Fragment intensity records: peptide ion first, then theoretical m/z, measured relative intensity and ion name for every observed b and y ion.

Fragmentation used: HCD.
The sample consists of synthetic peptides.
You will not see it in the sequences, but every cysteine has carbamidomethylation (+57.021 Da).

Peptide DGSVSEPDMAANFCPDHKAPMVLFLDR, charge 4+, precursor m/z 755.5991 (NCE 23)
173.056	4	b2
175.119	3	y1
260.088	24	b3
359.156	8	b4
403.230	1	y3
446.188	3	b5
495.776	3	y8²⁺
550.298	3	y4
575.231	5	b6
595.342	1	y10²⁺
653.990	1	y16³⁺
663.382	3	y5
663.871	5	y11²⁺
677.669	2	y17³⁺
701.349	2	y18³⁺
721.385	1	y12²⁺
745.029	3	y19³⁺
762.451	1	y6
769.911	5	y13²⁺
783.371	1	y20³⁺
815.722	100	y21³⁺
849.926	5	y14²⁺
858.736	6	y22³⁺
887.747	35	y23³⁺
920.770	8	y24³⁺
923.461	4	y15²⁺
949.780	2	y25³⁺
980.482	5	y16²⁺
990.544	4	y8
1016.001	7	y17²⁺
1051.519	6	y18²⁺
1061.581	2	y9
1117.039	2	y19²⁺
1174.553	2	y20²⁺
1223.079	8	y21²⁺

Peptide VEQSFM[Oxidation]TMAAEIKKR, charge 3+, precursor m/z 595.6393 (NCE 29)
175.119	100	y1
229.118	70	b2
303.214	14	y2
357.177	20	b3
473.779	11	y8²⁺
524.303	28	y9²⁺
597.820	40	y10²⁺
671.354	44	y11²⁺
673.436	12	y5
714.871	85	y12²⁺
744.473	25	y6
778.900	66	y13²⁺
815.510	39	y7
843.421	33	y14²⁺
946.550	30	y8
1047.598	22	y9

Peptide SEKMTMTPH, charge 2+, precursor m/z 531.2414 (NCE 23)
156.077	28	y1
217.082	16	b2
253.130	79	y2
345.177	16	b3
354.177	18	y3
423.204	100	y7²⁺
453.707	1	b8²⁺
476.217	29	b4
485.218	13	y4
487.725	7	y8²⁺
577.265	9	b5
586.265	47	y5
708.305	12	b6
717.306	63	y6
809.353	31	b7
845.401	24	y7
906.406	9	b8

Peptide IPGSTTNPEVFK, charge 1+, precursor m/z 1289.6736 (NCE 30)
294.181	17	y2
393.250	24	y3
619.345	100	y5
671.336	71	b7
733.388	22	y6
834.436	10	y7
897.431	23	b9
996.500	13	b10
1022.515	10	y9
1176.589	11	y11